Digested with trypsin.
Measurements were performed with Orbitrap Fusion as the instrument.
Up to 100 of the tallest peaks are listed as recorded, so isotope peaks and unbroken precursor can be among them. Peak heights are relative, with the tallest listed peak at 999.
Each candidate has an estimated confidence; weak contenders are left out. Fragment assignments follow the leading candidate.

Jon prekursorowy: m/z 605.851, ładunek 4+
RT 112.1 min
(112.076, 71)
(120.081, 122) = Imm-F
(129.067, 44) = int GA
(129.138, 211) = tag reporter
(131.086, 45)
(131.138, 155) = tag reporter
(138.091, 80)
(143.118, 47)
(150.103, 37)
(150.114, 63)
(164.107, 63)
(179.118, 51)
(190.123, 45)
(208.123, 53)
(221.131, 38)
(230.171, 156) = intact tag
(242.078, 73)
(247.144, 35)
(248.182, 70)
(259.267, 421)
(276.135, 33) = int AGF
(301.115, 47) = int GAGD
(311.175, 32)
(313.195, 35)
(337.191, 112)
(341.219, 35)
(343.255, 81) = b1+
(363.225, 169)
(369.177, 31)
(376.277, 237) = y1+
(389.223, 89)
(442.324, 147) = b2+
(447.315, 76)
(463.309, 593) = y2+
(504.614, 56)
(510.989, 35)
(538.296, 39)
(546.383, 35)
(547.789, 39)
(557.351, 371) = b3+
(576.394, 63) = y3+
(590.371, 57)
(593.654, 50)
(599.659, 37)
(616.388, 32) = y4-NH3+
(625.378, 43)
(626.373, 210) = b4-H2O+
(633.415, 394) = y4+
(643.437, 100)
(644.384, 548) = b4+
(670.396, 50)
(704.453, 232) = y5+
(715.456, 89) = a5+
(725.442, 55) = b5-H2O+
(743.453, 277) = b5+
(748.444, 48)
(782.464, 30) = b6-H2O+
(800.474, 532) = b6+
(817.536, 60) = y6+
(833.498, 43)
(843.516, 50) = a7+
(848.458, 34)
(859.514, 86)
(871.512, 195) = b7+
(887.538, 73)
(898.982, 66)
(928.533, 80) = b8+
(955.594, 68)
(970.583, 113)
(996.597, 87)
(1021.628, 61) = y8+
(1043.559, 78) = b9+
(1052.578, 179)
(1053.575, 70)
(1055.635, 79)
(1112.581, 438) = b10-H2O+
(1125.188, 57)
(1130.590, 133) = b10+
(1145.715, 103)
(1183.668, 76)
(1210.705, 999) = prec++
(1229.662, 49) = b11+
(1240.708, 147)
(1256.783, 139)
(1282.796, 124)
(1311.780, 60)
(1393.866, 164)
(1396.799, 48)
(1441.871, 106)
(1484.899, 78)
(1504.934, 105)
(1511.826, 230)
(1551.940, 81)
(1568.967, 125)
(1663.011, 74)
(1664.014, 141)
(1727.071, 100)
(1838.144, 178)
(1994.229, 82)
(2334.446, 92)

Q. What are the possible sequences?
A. [TMT6plex]-LVN[Deamidated]SVGAGDSVVAGFLAGISK[TMT6plex] (99%)

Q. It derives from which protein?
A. 1-phosphofructokinase (fruK, O31714), residues 241 to 261.

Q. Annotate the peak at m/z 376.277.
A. The m/z 376.277 peak is y1+, meaning the last residue (K), charge 1+.

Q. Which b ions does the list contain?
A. b1, b2, b3, b4, b5, b6, b7, b8, b9, b10 and b11.

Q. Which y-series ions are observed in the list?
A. y1, y2, y3, y4, y5, y6 and y8.